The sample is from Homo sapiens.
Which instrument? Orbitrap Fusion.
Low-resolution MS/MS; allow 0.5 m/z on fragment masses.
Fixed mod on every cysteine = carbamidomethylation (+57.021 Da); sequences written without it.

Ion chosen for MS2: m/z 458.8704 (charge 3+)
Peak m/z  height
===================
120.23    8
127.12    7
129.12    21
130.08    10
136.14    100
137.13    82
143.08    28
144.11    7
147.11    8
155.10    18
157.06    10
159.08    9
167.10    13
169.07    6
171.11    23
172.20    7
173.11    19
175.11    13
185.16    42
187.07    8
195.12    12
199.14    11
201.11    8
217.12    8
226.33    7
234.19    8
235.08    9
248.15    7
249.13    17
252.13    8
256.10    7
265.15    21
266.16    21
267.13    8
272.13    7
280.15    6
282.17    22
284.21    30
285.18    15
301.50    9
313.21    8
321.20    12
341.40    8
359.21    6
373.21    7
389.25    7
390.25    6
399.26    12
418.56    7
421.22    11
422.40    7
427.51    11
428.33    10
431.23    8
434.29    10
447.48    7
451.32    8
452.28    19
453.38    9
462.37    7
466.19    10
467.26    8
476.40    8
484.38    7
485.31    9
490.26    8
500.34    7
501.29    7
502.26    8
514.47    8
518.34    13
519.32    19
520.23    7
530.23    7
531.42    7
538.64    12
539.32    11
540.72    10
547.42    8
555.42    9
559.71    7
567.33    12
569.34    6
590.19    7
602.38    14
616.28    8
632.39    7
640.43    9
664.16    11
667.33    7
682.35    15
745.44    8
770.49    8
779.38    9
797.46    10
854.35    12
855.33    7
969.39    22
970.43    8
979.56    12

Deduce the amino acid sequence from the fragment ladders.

Since the precursor at m/z 458.8704 has charge 3+, its neutral mass is 1373.589 Da.

The y ions, taken from the C-terminus, build up from water plus a proton (19.018):
y(n) 185.16: +166.14 = an unassigned stretch
y(n) 321.20: +136.04 = an unassigned stretch
y(n) 452.28: +131.08 = M
y(n) 567.33: +115.05 = D
y(n) 682.35: +115.02 = D
y(n) 797.46: +115.11 = D
y(n) 854.35: +56.89 = G
y(n) 969.39: +115.04 = D
Last y ion to whole peptide (MH+): 405.21 = an unassigned stretch

Sequence with mass gaps: (405.21 Da)DGDDDM(136.04 Da)(166.14 Da).

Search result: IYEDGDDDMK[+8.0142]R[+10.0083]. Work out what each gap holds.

The gap of 405.21 is IYE, calculated 405.190.
The gap of 136.04 is K[+8.0142], calculated 136.109.
The gap of 166.14 is R[+10.0083], calculated 166.109.
Peptide mass: 1373.589 Da (calculated).

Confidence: 0.99
Fragment assignments: immonium Y (136.14), y1-H2O (167.10), y1 (185.16), a2 (249.13), y4 2+ (284.21), y2 (321.20), y6 2+ (399.26), y3-H2O (434.29), y3 (452.28), y8 2+ (485.31), y4 (567.33), y5 (682.35), y6 (797.46), y7 (854.35), y7 M+1 (855.33), y8 (969.39), y8 M+1 (970.43)